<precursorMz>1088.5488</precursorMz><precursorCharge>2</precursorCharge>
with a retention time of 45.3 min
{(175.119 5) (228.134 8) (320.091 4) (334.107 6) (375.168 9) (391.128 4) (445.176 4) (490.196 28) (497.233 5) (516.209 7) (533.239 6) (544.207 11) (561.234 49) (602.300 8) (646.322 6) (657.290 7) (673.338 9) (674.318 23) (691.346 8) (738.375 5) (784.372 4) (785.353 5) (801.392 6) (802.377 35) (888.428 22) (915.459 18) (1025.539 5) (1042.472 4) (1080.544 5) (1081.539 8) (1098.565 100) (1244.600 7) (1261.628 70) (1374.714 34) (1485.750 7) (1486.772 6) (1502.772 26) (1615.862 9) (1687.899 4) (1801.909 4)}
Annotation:
ion	m/z
y1 +R	175.119
y5	602.300
y6 +A	673.338
y7 +Q	801.392
y8 +S	888.428
y10 +PI	1098.565
y11 +Y	1261.628
y12 +I	1374.714
y13 +Q	1502.772
y14 +L	1615.862
y16 +DA	1801.909
b2 +[+57.0215]-IG	228.134
b3 +M[+15.9949]	375.168
b4 +D	490.196
b5 +A	561.234
b6 +L	674.318
b7 +Q	802.377
b8 +I	915.459
y10-H2O	1080.544
y10-NH3	1081.539
y11-NH3	1244.600
b5-CH4SO	497.233
b7-CH4SO	738.375
b7-H2O	784.372
b7-NH3	785.353
b13-H2O	1485.750
a5	533.239
a6	646.322
GM[+15.9949]D internal	320.091
M[+15.9949]DA internal	334.107
GM[+15.9949]DA internal	391.128
Proposed peptides:
1. [+57.0215]-IGM[+15.9949]DALQIYPISQANANQR: likely
Observed mass: 2175.083 Da

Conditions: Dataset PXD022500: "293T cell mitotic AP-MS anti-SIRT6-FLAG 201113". The sample comes from Homo sapiens. Proteolytic enzyme: trypsin. The measurements used Q Exactive HF as the mass spectrometer and HCD for fragmentation.